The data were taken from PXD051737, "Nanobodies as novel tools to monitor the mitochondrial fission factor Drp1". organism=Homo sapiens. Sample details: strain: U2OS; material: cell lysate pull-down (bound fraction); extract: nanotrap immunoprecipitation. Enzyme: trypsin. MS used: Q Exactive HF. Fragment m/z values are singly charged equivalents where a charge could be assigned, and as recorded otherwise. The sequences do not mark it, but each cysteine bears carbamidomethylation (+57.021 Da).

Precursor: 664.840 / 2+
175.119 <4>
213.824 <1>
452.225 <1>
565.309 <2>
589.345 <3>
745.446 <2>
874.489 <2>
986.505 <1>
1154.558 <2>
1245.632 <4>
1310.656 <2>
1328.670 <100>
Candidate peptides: {"[Delta:H(2)C(2)]-GGGQEERPFVAR": "40%"}
Precursor neutral mass: 1327.665 Da
Fragment assignments: y1 (175.119) | y5 (589.345) | y6 (745.446) | y7 (874.489) | y8-NH3 (986.505) | b11 (1154.558) | y11 (1245.632) | precursor (1328.670)